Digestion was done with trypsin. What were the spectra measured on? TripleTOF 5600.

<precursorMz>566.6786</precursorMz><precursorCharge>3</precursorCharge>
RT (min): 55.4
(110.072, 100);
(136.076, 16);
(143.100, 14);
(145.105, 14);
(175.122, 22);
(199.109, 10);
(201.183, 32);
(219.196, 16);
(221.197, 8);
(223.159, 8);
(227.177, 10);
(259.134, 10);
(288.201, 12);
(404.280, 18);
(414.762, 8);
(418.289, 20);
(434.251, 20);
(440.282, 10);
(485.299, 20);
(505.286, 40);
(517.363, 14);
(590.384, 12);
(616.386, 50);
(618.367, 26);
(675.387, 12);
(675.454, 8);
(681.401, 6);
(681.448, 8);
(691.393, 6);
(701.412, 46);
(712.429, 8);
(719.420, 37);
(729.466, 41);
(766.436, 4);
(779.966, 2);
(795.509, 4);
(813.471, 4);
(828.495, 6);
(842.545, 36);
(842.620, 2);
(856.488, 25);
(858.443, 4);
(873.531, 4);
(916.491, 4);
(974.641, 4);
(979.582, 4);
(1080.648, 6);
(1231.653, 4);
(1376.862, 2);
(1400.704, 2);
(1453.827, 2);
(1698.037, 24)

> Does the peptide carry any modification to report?
Yes. Reportable: an iTRAQ 8-plex tag on the N-terminus.

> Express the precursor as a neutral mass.
1697.014 Da, i.e. (m/z − 1.00728) × 3.

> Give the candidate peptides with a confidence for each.
[iTRAQ8plex]-EAITHLLGVALTR, 99%

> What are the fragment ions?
{"110.072": "immonium H", "616.386": "y_6", "701.412": "b_4-18", "729.466": "y_7", "505.286": "b_2", "719.420": "b_4", "842.545": "y_8", "618.367": "b_3", "856.488": "b_5", "175.122": "y_1", "434.251": "b_1", "590.384": "a_3", "227.177": "int LL", "712.429": "y_7-17", "1080.648": "y_10"}

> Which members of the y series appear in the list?
y1, y6, y7, y8 and y10.

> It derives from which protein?
Condensin complex subunit 1 (NCAPD2, Q15021), residues 221 to 233.